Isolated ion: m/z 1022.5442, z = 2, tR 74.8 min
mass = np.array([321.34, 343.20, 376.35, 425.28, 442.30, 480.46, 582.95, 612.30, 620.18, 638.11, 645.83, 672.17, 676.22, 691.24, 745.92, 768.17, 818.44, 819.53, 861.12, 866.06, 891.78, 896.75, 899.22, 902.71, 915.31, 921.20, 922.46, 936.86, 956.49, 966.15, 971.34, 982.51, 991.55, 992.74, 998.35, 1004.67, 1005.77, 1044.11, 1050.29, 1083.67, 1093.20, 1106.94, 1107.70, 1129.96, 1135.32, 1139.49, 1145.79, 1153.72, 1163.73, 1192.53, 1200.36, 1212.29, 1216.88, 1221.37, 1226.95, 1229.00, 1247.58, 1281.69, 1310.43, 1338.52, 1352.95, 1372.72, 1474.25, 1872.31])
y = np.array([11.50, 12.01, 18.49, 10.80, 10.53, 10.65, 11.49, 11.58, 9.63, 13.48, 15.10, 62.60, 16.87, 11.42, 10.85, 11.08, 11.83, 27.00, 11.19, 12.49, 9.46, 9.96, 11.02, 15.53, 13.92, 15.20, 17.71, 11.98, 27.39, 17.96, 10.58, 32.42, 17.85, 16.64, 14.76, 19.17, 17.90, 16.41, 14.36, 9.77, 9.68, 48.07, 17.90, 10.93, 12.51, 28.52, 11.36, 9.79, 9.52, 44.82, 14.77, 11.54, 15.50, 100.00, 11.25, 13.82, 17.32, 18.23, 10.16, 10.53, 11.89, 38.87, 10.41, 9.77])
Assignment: [TMT6plex]-DVLDFGDLTYGGWK[TMT6plex]
Assignment confidence: 90%
PTMs: a TMT 6/10/11-plex tag on the N-terminus and a TMT 6/10/11-plex tag on K14
Precursor error: +1.0 ppm
Share of listed intensity explained: 18%
Bond coverage: 5 of 13
From protein: Centrosomal protein of 192 kDa (CEP192, Q8TEP8)
Protein positions: 1503-1516
Protein's organism: Homo sapiens
Identified fragments: b4 672.17, y10 1372.72, b5 819.53, y1 376.35, b7 991.55, y6-H2O 922.46, y4 676.22

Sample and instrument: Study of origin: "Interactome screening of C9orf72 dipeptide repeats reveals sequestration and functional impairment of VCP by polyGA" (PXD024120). This sample is of Homo sapiens origin. Recorded for this sample: strain: HEK293T; material: cells; extract: streptavidin pull-down of biotinylated proteins; mixed conditions: BioID2 alone, BioID2-polyGP, -polyGA, -polyPA, -polyGR, -polyPR, pools. The peptides result from digestion with trypsin. MS/MS on Orbitrap Fusion Lumos, fragmentation by CID. Fragments were measured at unit resolution, so match them within 0.5 m/z.